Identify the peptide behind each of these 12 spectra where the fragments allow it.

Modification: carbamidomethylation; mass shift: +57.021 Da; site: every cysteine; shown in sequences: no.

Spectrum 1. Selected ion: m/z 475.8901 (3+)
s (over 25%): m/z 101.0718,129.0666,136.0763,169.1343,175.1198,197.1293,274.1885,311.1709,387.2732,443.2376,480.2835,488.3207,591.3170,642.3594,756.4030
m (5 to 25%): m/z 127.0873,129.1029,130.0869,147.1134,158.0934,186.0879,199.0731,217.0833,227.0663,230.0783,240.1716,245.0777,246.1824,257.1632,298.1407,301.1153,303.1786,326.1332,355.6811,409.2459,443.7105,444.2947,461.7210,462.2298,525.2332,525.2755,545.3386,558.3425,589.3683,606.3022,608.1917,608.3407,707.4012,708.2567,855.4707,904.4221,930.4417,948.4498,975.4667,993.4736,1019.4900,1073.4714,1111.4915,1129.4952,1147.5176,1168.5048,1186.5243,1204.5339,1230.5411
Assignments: no assignments
Best hit: not identified

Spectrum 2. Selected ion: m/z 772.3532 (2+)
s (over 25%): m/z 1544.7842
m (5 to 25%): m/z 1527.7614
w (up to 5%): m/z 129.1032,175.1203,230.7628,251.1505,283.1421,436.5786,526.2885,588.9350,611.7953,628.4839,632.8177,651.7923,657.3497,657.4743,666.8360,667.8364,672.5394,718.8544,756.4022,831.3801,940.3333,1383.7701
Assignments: no assignments
Best hit: no peptide assigned

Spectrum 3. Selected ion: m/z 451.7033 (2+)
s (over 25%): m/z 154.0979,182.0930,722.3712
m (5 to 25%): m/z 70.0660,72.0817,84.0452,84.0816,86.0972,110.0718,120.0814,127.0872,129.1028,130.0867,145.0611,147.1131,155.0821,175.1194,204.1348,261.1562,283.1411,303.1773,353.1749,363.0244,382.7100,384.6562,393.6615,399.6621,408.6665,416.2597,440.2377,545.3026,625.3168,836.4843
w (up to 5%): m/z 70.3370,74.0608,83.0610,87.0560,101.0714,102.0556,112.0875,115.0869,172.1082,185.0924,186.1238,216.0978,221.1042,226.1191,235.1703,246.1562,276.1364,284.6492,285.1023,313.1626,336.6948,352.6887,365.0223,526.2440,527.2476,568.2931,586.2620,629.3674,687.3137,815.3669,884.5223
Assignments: no assignments
Best hit: unknown

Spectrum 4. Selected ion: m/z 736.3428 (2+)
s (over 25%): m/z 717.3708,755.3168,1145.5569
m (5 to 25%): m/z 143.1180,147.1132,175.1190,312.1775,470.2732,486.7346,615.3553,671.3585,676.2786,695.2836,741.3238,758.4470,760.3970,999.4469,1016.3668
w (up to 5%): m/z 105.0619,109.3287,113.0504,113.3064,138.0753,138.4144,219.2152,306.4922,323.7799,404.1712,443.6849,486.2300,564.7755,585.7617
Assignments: no assignments
Best hit: unidentified

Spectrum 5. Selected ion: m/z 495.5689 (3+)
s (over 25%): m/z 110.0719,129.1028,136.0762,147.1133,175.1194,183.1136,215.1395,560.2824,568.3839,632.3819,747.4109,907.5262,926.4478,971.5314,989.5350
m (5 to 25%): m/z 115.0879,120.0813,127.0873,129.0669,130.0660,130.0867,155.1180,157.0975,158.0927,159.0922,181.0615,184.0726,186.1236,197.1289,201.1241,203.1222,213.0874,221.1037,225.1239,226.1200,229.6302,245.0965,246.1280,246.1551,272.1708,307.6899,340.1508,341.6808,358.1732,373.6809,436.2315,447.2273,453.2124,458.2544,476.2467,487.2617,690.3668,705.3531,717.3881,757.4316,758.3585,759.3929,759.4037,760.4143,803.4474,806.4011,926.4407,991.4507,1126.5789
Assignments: no assignments
Best hit: not identified

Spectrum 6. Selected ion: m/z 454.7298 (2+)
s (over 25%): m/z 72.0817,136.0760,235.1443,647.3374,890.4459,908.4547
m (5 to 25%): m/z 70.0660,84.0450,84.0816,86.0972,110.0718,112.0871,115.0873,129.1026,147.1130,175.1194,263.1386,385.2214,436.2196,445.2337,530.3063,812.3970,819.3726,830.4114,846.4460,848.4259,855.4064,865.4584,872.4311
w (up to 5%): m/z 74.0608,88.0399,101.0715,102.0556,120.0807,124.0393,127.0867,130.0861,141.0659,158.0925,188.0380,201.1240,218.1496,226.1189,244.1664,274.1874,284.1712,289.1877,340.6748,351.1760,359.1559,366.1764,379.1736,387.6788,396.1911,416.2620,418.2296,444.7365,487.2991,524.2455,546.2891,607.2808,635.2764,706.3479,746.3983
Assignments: no assignments
Best hit: no peptide assigned

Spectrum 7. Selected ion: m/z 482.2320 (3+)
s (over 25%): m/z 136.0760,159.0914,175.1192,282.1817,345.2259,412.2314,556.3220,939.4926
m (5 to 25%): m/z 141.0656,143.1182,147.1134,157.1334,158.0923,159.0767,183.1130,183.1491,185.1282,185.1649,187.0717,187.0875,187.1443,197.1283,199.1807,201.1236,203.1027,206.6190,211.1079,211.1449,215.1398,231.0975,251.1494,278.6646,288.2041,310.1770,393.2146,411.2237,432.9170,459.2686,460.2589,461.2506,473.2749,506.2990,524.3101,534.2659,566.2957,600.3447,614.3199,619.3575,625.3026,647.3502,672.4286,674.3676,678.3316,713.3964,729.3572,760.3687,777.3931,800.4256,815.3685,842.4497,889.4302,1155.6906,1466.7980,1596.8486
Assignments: no assignments
Best hit: no reliable match

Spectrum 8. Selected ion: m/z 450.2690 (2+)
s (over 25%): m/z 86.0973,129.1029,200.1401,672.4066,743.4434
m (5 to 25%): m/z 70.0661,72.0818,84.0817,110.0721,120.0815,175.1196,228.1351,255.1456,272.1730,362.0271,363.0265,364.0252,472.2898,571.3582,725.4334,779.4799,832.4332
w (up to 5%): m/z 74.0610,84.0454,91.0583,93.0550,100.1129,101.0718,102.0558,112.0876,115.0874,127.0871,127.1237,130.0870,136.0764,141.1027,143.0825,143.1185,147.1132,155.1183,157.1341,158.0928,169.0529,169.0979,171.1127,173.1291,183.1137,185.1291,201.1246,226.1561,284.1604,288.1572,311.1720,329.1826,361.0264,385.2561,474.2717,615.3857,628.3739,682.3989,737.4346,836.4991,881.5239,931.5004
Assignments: no assignments
Best hit: no confident match

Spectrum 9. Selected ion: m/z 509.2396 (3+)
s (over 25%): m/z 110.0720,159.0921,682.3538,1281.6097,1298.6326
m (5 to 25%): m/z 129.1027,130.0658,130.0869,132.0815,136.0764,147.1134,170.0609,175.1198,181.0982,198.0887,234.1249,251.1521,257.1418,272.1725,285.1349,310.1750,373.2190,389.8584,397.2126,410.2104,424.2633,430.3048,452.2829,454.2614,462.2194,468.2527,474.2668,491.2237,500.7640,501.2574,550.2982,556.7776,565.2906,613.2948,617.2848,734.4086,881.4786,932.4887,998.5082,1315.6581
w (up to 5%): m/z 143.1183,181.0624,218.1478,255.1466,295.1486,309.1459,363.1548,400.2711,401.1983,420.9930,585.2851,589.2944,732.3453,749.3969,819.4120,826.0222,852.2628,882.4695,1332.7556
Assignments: no assignments
Best hit: not identified

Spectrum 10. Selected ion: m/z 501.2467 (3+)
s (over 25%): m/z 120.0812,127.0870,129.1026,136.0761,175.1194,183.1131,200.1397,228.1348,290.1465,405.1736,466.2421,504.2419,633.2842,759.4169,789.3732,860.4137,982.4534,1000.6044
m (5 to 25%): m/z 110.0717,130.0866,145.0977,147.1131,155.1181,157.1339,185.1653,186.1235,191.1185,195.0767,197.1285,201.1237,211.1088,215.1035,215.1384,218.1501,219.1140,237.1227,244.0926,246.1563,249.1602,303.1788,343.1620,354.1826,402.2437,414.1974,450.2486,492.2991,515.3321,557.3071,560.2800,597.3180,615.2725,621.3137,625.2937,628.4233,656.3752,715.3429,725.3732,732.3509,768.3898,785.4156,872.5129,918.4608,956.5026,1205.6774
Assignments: no assignments
Best hit: unknown

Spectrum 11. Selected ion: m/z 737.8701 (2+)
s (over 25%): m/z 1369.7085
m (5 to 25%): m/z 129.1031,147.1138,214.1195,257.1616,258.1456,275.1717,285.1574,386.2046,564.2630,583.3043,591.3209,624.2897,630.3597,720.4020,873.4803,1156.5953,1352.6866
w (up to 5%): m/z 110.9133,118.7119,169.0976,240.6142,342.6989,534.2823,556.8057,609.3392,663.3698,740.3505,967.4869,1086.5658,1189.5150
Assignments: no assignments
Best hit: none found

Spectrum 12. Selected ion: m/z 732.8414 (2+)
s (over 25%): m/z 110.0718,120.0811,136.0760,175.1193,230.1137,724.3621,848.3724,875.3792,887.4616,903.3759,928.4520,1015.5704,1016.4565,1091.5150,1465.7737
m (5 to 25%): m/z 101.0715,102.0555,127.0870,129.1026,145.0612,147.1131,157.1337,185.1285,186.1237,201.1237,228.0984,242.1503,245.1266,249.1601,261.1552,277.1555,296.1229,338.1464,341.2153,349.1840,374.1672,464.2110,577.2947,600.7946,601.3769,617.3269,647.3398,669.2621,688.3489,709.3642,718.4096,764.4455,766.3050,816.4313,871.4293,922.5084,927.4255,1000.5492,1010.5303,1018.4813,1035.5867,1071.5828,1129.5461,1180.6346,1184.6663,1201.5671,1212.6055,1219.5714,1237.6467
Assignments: no assignments
Best hit: no reliable match

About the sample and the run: Taxonomy: Enterobacter cloacae. Peptides were generated by digestion with trypsin. Acquisition instrument: Q Exactive Plus. Note that fragments of known charge are reported as if singly charged.